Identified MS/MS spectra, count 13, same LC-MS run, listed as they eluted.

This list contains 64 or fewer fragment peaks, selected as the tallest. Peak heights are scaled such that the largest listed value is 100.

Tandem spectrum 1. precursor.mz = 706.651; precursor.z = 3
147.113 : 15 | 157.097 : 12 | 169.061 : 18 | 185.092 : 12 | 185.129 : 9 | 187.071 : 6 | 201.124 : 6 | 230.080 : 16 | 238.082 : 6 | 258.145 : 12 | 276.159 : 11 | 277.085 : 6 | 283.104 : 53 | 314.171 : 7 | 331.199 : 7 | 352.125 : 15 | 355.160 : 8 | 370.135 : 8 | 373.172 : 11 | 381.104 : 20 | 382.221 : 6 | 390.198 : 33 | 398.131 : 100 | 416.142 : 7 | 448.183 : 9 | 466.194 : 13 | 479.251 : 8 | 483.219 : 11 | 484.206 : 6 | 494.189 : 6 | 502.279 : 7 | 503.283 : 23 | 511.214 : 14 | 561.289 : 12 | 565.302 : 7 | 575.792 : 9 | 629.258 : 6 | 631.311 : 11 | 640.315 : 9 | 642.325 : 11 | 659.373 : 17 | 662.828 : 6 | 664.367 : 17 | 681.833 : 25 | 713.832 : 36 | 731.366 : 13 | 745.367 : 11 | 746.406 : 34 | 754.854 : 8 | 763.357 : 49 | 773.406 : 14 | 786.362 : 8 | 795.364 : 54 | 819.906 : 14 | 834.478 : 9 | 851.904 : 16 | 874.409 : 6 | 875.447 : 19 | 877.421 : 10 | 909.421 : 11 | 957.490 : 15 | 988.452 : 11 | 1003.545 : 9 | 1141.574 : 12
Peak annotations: {"147.113": "y1", "157.097": "int GV", "169.061": "b2-H2O", "187.071": "b2", "230.080": "int ND", "258.145": "y2-H2O", "276.159": "y2", "277.085": "int M[Oxidation]E", "283.104": "b3-H2O", "373.172": "y3-NH3", "390.198": "y3", "398.131": "b4-H2O", "416.142": "b4", "502.279": "y9 2+", "503.283": "y4", "511.214": "b5-H2O", "575.792": "y10 2+", "631.311": "y11-H2O 2+", "640.315": "y11 2+", "659.373": "y6", "681.833": "y12-CH4SO 2+", "713.832": "y12 2+", "746.406": "y7", "786.362": "y13-H2O 2+", "795.364": "y13 2+", "819.906": "y14-CH4SO 2+", "851.904": "y14 2+", "875.447": "y8", "877.421": "y15-CH4SO 2+", "909.421": "y15 2+", "1003.545": "y9"}
Putative peptide: EGNDLYM[Oxidation]EM[Oxidation]KESGVINEK - 99%
Molecular formula: C87H140N22O35S2 | Cleavages seen: 15 of 17 | From protein: ATP synthase subunit beta, chloroplastic (atpB, D1J7B4) | Position in protein: 197-214 | Order taken from the database: E1-G2, G13-V14

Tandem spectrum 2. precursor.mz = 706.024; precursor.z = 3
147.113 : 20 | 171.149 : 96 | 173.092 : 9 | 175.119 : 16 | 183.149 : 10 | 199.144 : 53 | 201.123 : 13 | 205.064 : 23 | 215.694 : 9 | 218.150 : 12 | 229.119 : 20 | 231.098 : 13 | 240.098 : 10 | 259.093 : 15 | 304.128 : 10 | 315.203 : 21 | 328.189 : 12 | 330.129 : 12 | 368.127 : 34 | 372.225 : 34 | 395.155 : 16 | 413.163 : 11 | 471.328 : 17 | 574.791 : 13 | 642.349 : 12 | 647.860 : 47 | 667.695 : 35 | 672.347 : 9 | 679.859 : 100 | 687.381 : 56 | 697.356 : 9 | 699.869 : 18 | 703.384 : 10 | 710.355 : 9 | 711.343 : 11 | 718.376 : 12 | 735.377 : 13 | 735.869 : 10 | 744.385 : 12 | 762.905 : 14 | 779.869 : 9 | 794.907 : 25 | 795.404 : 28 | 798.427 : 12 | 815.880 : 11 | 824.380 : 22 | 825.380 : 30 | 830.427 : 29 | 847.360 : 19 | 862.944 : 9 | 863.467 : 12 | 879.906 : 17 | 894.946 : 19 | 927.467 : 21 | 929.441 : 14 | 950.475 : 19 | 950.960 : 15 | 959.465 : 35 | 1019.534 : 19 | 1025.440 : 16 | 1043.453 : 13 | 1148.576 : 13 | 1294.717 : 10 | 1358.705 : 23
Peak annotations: {"171.149": "a2", "173.092": "int AT", "175.119": "y1", "199.144": "b2", "201.123": "int VE-CO", "205.064": "int GM[Oxidation]", "229.119": "int VE", "231.098": "int TE", "259.093": "int EE", "328.189": "b3", "330.129": "int EEA", "574.791": "y11 2+", "647.860": "y13-CH4SO 2+", "679.859": "y13 2+", "687.381": "y7", "735.377": "y14-H2O 2+", "735.869": "y14-NH3 2+", "744.385": "y14 2+", "762.905": "y15-CH4SO 2+", "794.907": "y15 2+", "795.404": "y15 2+ iso1", "798.427": "y16-CH4SO 2+", "830.427": "y16 2+", "862.944": "y17-CH4SO 2+", "894.946": "y17 2+", "927.467": "y18-CH4SO 2+", "950.960": "y18-NH3 2+", "959.465": "y18 2+", "1019.534": "y10", "1148.576": "y11", "1294.717": "y13-CH4SO", "1358.705": "y13"}
Putative peptide: VVEEATEPIEGM[Oxidation]KPGTSGLR - 99%
Molecular formula: C89H150N24O33S | Cleavages seen: 10 of 19 | From protein: Adenylate kinase (ADK, D7FQE8) | Position in protein: 339-358 | Order taken from the database: P8-I9, G11-K13, P14-L19

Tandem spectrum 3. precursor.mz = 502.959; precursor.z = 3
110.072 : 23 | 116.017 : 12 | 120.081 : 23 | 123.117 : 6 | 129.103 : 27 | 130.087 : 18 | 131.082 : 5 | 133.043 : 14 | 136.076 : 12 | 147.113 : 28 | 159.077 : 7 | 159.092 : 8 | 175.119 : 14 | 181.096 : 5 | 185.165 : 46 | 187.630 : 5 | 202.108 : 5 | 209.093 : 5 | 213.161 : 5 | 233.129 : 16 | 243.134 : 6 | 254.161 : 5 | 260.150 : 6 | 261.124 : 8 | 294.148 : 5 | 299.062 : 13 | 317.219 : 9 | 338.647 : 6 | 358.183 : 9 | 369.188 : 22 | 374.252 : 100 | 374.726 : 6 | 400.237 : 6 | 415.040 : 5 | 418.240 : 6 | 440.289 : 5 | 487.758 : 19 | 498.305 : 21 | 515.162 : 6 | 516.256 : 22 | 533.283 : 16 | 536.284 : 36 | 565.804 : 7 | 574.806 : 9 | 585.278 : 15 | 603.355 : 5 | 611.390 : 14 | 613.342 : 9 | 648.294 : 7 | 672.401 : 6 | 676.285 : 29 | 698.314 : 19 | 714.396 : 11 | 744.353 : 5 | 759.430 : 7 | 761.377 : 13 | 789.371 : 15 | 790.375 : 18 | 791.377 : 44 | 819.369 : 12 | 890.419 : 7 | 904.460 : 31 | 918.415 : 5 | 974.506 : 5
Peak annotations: {"110.072": "H immonium", "129.103": "y1-H2O", "130.087": "y1-NH3", "147.113": "y1", "374.726": "b6 2+", "418.240": "b7 2+", "498.305": "b4", "565.804": "b10-H2O 2+", "574.806": "b10 2+", "611.390": "b5", "672.401": "y6", "759.430": "y7"}
Putative peptide: RILDLHSPSEIVK - 99%
Molecular formula: C67H115N19O20 | Cleavages seen: 6 of 12 | From protein: Small ribosomal subunit protein uS10 domain-containing protein (Esi_0164_0028, D7FM69) | Position in protein: 87-99 | Order taken from the database: R1-D4, P8-E10, I11-V12

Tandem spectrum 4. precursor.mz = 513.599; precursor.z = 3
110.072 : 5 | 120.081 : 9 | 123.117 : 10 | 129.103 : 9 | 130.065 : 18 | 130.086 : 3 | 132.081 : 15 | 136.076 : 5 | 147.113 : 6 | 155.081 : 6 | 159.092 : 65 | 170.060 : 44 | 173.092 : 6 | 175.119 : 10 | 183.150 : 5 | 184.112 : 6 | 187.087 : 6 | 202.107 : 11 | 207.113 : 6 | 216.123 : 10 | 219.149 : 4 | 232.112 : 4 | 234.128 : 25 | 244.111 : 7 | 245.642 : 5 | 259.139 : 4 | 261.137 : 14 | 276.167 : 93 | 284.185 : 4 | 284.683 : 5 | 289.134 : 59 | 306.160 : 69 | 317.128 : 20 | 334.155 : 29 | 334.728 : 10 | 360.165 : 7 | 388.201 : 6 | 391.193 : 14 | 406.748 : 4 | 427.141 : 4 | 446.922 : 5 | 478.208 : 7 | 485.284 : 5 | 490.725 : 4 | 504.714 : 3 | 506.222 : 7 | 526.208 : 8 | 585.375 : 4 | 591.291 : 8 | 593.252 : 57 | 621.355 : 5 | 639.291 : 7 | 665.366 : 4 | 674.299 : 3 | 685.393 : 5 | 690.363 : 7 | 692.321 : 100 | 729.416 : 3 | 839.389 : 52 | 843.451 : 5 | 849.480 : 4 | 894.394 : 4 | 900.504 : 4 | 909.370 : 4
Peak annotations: {"110.072": "H immonium", "129.103": "y1-H2O", "130.086": "y1-NH3", "147.113": "y1", "232.112": "a2", "478.208": "y4", "526.208": "b4", "591.291": "y5", "639.291": "b5", "690.363": "y6", "900.504": "y8"}
Putative peptide: VC[Carbamidomethyl]EHIPIVLC[Carbamidomethyl]GNK - 90%
Molecular formula: C66H111N19O19S2 | Cleavages seen: 6 of 12 | From protein: GTP-binding nuclear protein (RAN, D7G7A6) | Position in protein: 108-120 | Order taken from the database: V1-H4, P6-I7, C10-N12
Further peaks fit a co-eluting peptide: WFVSDDTR, 2+, precursor 513.24. Ions: y1 175.119, y2 276.167, b2 334.155, y3 391.193, y4 506.222, y5 593.252, y6 692.321, y7 839.389

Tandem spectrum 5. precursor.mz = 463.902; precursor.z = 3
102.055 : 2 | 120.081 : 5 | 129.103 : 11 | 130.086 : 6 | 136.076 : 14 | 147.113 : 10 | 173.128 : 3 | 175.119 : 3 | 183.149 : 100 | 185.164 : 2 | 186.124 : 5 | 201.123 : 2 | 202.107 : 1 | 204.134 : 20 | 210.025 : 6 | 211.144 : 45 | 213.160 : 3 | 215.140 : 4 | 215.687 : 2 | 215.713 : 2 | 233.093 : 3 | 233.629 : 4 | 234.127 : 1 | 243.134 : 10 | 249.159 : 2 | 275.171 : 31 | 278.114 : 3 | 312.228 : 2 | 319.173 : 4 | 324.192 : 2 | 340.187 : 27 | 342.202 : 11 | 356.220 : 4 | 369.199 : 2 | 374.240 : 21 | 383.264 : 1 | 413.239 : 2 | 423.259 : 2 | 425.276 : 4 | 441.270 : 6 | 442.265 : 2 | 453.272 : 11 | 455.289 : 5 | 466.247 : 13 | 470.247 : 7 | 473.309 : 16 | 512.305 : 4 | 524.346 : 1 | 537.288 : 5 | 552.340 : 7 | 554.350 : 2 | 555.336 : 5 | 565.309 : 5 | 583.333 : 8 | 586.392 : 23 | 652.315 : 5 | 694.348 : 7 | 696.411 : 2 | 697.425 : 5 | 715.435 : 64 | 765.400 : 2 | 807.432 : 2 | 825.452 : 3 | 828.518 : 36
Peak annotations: {"120.081": "F immonium", "136.076": "Y immonium", "175.119": "y1", "233.629": "y4 2+", "278.114": "b2", "369.199": "y3", "466.247": "y4", "537.288": "y5", "652.315": "y6", "765.400": "y7"}
Putative peptide: YNFTVIDAPGHR - 90%
Molecular formula: C63H92N18O18 | Cleavages seen: 7 of 11 | From protein: Elongation factor 1-alpha (EEF1A2, D7FZS6) | Position in protein: 85-96 | Order taken from the database: Y1-N2, F3-V5, G10-H11

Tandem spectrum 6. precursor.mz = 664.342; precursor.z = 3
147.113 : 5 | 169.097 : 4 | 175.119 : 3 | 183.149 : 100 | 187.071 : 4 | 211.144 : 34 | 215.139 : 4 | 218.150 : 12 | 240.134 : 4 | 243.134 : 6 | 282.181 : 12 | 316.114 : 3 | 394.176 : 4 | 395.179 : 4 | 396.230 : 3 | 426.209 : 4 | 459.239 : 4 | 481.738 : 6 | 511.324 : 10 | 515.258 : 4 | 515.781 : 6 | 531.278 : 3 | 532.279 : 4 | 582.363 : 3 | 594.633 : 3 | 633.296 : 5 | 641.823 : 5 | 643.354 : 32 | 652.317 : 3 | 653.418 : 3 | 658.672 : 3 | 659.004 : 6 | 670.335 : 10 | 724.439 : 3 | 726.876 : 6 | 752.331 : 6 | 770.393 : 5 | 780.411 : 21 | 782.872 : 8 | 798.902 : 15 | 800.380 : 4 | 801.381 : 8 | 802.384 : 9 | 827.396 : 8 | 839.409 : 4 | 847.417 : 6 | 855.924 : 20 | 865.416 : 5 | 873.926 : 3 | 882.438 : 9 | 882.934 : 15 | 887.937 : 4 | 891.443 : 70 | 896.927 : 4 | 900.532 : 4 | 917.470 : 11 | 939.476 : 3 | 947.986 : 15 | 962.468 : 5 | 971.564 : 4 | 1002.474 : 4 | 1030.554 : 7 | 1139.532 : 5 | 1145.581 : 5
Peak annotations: {"147.113": "y1", "187.071": "b2", "218.150": "y2", "316.114": "b3", "511.324": "y5", "582.363": "y6", "658.672": "parent-NH3 3+", "724.439": "y8"}
Putative peptide: GEEIEEGAAAAPAAAAAPPVAK - 90%
Molecular formula: C86H139N23O31 | Cleavages seen: 7 of 21 | From protein: Uncharacterized protein (Esi_0311_0009, D7FWQ9) | Position in protein: 80-101 | Order taken from the database: G1-E2, I4-A14, P18-V20

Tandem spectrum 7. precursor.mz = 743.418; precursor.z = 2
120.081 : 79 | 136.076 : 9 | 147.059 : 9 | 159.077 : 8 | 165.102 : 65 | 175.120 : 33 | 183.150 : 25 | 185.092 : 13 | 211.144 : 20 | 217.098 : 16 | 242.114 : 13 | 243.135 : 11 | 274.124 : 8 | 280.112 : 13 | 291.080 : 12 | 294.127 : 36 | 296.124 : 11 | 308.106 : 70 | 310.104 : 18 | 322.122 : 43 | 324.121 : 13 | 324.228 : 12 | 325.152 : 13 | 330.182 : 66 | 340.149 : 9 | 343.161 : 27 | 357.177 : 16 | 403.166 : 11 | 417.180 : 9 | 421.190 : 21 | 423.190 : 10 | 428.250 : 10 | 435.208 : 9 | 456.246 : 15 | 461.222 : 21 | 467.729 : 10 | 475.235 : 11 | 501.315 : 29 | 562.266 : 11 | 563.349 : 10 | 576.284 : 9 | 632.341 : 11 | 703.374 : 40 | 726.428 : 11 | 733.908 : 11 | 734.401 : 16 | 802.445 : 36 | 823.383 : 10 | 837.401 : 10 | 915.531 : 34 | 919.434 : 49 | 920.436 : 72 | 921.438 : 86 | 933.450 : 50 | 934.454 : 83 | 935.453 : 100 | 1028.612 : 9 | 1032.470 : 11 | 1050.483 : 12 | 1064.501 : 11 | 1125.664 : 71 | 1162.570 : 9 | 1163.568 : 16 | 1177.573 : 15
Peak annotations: {"159.077": "b2", "175.120": "y1", "242.114": "b3-H2O", "343.161": "b4-H2O", "632.341": "y6", "703.374": "y7", "802.445": "y8", "915.531": "y9", "1028.612": "y10", "1125.664": "y11"}
Putative peptide: TGTTPILVATDVAAR - 99%
Molecular formula: C64H112N18O22 | Cleavages seen: 8 of 14 | From protein: RNA helicase (Esi_0186_0022, D8LH21) | Position in protein: 511-525 | Order taken from the database: T1-G2, T10-A14

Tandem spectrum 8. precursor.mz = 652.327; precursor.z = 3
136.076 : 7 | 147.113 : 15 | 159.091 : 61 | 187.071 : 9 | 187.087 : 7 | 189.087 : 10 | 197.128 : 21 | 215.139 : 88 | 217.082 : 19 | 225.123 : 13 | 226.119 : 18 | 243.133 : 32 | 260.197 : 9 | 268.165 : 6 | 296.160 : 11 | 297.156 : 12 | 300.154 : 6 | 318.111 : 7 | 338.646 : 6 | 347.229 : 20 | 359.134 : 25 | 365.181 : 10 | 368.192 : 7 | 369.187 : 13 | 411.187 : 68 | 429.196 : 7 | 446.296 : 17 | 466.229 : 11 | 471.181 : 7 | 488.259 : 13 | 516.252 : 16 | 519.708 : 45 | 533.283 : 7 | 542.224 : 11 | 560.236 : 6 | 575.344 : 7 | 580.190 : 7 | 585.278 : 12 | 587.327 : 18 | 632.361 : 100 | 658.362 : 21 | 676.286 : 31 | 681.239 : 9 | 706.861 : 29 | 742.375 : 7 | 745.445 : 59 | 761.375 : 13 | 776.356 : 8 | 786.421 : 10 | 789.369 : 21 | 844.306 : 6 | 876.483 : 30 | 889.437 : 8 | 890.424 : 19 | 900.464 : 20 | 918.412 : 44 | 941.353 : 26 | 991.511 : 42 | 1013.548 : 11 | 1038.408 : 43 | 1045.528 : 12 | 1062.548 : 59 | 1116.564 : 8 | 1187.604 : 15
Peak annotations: {"147.113": "y1", "159.091": "W immonium", "359.134": "b3", "706.861": "y13 2+", "742.375": "y14 2+", "776.356": "y6", "889.437": "y7", "1045.528": "y9", "1116.564": "y10", "1187.604": "y11"}
Putative peptide: DGWLAPQAAGVIHTDFEK - 90%
Molecular formula: C89H131N23O27 | Cleavages seen: 9 of 17 | From protein: Obg-like ATPase 1 (OLA1, D8LSE9) | Position in protein: 325-342 | Order taken from the database: D1-W3, P6-Q7, G10-V11, H13-E17
Further peaks fit a co-eluting peptide: ELADMIGEVSIK, 2+, precursor 652.84. Ions: b2 243.133, y2 260.197, y3 347.229, b4 429.196, y4 446.296, b5 560.236, y6 632.361, y7 745.445, y8 876.483, y9 991.511, y10 1062.548

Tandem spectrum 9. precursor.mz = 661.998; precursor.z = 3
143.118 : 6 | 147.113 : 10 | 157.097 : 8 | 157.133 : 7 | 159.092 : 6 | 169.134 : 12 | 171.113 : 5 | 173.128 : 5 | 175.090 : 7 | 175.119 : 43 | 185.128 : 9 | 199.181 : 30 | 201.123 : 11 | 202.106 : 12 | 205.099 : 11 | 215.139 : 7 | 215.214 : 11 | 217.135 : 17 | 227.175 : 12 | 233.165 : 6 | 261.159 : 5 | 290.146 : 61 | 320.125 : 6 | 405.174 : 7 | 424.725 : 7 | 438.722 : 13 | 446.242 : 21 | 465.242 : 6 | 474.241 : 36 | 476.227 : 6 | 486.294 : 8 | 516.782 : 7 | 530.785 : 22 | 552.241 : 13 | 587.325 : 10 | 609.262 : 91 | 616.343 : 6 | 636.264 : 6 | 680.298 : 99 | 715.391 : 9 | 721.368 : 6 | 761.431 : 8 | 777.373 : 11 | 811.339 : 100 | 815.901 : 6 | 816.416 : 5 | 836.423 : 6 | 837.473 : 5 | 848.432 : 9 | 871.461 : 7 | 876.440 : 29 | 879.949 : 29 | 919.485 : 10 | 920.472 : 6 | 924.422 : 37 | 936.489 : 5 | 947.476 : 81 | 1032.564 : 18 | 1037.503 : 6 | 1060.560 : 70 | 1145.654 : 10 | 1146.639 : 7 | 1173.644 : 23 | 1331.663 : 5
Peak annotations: {"143.118": "int VA-CO", "157.097": "int GV", "157.133": "int AL-CO", "171.113": "int VA", "175.119": "y1", "185.128": "int AL", "199.181": "int LL-CO", "205.099": "a2", "227.175": "int LL", "290.146": "y2", "320.125": "b3", "405.174": "y3", "438.722": "b8 2+", "474.241": "b9 2+", "476.227": "b4", "530.785": "b10 2+", "552.241": "y4", "587.325": "b11 2+", "609.262": "y5", "680.298": "y6", "777.373": "b7", "811.339": "y7", "876.440": "b8", "919.485": "a9", "924.422": "y8", "947.476": "b9", "1032.564": "a10", "1037.503": "y9", "1060.560": "b10", "1145.654": "a11", "1173.644": "b11"}
Putative peptide: TMSRPFGVALLMAGFDDR - 99%
Molecular formula: C87H138N24O25S2 | Cleavages seen: 13 of 17 | From protein: Proteasome subunit alpha type (Esi_0071_0020, D7G614) | Position in protein: 131-148 | Order taken from the database: T1-S3, P5-G7

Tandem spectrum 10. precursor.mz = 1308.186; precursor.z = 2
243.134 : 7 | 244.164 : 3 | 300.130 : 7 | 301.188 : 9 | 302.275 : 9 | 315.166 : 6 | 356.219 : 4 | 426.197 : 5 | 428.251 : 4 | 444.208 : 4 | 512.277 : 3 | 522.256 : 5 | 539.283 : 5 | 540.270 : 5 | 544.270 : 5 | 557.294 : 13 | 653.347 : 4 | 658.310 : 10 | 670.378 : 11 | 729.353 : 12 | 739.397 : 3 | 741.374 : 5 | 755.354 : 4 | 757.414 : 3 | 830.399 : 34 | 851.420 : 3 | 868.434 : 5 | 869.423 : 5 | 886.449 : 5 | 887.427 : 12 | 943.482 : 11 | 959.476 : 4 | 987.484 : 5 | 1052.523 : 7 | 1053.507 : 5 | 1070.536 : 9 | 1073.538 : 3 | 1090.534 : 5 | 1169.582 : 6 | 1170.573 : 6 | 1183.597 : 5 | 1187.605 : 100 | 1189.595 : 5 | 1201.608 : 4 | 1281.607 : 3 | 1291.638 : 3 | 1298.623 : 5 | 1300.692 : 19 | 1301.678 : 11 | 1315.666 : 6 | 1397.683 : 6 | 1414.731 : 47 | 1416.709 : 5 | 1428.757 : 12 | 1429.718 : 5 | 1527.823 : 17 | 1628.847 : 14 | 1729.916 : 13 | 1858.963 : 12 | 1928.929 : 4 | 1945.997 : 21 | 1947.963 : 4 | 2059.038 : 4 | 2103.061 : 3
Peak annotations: {"243.134": "b2", "244.164": "y2", "301.188": "y3", "315.166": "int LSN", "356.219": "b3", "428.251": "int LSNL", "444.208": "int ELSN", "539.283": "b5-H2O", "540.270": "b5-NH3", "544.270": "y5", "557.294": "b5", "653.347": "b6-NH3", "658.310": "y6", "670.378": "b6", "729.353": "y7", "739.397": "b7-H2O", "757.414": "b7", "830.399": "y8", "868.434": "b8-H2O", "869.423": "b8-NH3", "886.449": "b8", "943.482": "y9", "987.484": "b9", "1070.536": "b10-H2O", "1073.538": "y10-NH3", "1090.534": "y10", "1169.582": "y11-H2O", "1170.573": "y11-NH3", "1183.597": "b11-H2O", "1187.605": "y11", "1201.608": "b11", "1298.623": "b12-NH3", "1300.692": "y12", "1315.666": "b12", "1397.683": "y13-NH3", "1414.731": "y13", "1428.757": "b13", "1527.823": "y14", "1628.847": "y15", "1729.916": "y16", "1858.963": "y17", "1928.929": "y18-NH3", "1945.997": "y18", "2059.038": "y19"}
Putative peptide: IELSNLSETTINLPFITANQDGPK - 99%
Molecular formula: C115H187N29O40 | Cleavages seen: 19 of 23 | From protein: Chaperone protein DnaK (dnaK, D1J774) | Position in protein: 270-293 | Order taken from the database: I1-E2, S4-N5, Q20-D21, P23-K24

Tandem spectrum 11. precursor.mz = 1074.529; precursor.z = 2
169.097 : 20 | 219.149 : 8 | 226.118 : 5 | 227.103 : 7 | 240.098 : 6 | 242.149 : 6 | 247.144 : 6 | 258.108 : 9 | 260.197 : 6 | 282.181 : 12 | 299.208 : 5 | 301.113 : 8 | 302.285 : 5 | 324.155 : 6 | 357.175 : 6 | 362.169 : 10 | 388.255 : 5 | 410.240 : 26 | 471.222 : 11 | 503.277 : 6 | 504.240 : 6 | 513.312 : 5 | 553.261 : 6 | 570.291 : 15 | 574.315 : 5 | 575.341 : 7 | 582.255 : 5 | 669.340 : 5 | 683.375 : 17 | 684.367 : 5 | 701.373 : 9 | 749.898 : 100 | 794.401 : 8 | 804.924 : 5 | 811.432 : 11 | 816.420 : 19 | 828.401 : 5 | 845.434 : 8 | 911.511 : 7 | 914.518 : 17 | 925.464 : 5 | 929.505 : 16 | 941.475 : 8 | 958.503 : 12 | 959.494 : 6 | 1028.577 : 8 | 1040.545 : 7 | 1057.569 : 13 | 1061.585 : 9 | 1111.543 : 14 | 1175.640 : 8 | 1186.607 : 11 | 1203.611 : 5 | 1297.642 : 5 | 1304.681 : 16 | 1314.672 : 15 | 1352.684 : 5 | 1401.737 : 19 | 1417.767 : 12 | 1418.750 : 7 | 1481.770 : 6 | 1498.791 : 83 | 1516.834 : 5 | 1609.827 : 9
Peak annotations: {"301.113": "b3", "357.175": "int LNE", "575.341": "y5", "749.898": "y13-H2O 2+", "914.518": "y8", "1061.585": "y9", "1304.681": "y11", "1417.767": "y12", "1498.791": "y13-H2O", "1516.834": "y13"}
Putative peptide: GNEMAEVLNEFPELTIDVK - 90%
Molecular formula: C94H150N22O33S | Cleavages seen: 7 of 18 | From protein: H(+)-transporting two-sector ATPase (Esi_0165_0035, D8LGA9) | Position in protein: 285-303 | Order taken from the database: G1-E3, M4-E6, N9-E10, P12-L14, T15-K19
Further peaks fit a co-eluting peptide: LVGDANLQFVEQPALQPPEFVINQADQLK, 3+, precursor 1074.57. Ions: y2 260.197, y3 388.255, b6 570.291, b7 683.375, b8 811.432, y7 816.420, y8 929.505, b9 958.503, y9 1028.577, b10 1057.569, y10 1175.640, b11 1186.607, b12 1314.672, y12 1401.737

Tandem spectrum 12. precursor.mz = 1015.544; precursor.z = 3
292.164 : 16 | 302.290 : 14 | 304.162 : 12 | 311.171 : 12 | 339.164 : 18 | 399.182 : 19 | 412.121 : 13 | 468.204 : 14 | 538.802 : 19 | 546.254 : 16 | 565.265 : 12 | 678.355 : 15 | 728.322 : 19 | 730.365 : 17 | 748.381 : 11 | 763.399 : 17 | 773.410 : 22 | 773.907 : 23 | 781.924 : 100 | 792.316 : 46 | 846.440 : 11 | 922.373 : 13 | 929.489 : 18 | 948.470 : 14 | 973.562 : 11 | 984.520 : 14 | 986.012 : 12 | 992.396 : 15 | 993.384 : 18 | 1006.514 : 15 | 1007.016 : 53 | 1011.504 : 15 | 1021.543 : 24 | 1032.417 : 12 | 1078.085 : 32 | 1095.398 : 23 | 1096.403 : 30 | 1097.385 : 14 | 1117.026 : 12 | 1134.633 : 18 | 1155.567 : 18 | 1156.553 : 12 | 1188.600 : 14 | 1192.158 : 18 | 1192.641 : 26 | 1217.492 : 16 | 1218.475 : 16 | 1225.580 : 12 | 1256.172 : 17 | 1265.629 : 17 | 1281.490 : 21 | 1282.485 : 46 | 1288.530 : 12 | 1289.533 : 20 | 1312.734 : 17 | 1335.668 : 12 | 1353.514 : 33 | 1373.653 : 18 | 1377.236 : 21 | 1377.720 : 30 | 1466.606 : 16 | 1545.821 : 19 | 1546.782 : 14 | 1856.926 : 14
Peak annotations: {"292.164": "b2", "730.365": "y12 2+", "929.489": "y16 2+", "984.520": "y8-NH3", "986.012": "y17 2+", "1021.543": "y18 2+", "1078.085": "y19 2+", "1134.633": "y20 2+", "1192.158": "y21 2+", "1256.172": "y22 2+", "1312.734": "y23 2+", "1377.236": "y24 2+"}
Putative peptide: YKELQDIIAILGIDELSEEDRLVVDR - 90%
Molecular formula: C134H222N34O46 | Cleavages seen: 10 of 25 | From protein: ATP synthase subunit beta, chloroplastic (atpB, D1J7B4) | Position in protein: 387-412 | Order taken from the database: Y1-K2, L11-D14, E15-R26

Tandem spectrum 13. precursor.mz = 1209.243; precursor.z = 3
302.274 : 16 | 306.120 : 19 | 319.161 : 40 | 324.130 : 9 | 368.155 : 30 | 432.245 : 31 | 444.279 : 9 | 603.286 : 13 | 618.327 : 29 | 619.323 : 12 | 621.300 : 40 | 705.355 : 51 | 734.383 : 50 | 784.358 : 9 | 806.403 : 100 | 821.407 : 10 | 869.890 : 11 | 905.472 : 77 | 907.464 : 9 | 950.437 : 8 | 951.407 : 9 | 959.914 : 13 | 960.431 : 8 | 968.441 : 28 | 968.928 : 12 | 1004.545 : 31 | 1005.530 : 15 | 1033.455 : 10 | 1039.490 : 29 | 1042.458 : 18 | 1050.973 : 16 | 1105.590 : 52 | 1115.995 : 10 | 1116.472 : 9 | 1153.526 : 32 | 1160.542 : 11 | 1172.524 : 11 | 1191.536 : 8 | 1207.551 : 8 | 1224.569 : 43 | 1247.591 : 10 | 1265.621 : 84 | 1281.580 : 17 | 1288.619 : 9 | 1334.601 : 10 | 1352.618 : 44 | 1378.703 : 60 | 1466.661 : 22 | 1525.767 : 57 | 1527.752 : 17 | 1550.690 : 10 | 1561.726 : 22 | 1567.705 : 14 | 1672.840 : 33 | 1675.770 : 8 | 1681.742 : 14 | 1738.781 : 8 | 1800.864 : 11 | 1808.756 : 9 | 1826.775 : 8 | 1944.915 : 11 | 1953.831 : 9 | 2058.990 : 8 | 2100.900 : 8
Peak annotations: {"319.161": "y3", "368.155": "b3", "432.245": "y4", "603.286": "b6-H2O", "618.327": "y5", "621.300": "b6", "705.355": "y6", "734.383": "b7", "784.358": "b16 2+", "806.403": "y7", "821.407": "b8", "869.890": "b18 2+", "905.472": "y8", "950.437": "b9-H2O", "968.441": "b9", "968.928": "b20-NH3 2+", "1004.545": "y9", "1039.490": "b10", "1042.458": "b21-NH3 2+", "1050.973": "b21 2+", "1105.590": "y10", "1115.995": "b22-NH3 2+", "1153.526": "b11", "1172.524": "b23-NH3 2+", "1207.551": "b12-NH3", "1224.569": "b12", "1247.591": "y11-H2O", "1265.621": "y11", "1281.580": "b13", "1288.619": "b14-CH4SO", "1334.601": "b14-H2O", "1352.618": "b14", "1378.703": "y12", "1466.661": "b15", "1525.767": "y13", "1550.690": "b16-NH3", "1567.705": "b16", "1672.840": "y14", "1681.742": "b17", "1738.781": "b18", "1800.864": "y15", "1808.756": "b19-NH3", "1944.915": "y17", "2058.990": "y18", "2100.900": "b21"}
Putative peptide: HTEPGVLSM[Oxidation]ANAGANTNGSQFFLC[Carbamidomethyl]TVVTSWLDGK - 99%
Molecular formula: C157H241N43O52S2 | Cleavages seen: 27 of 33 | From protein: Peptidyl-prolyl cis-trans isomerase (Esi_0014_0052, D8LET8) | Position in protein: 99-132 | Order taken from the database: H1-E3, P4-V6, D32-K34

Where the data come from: Taxonomy: Ectocarpus siliculosus. Sample details: strain: Ec32; material: histones from isolated nuclei; extract: acid-extracted histones, SDS-PAGE gel band, protease digest. Enzyme: trypsin. Which instrument and fragmentation? Q Exactive HF-X and HCD.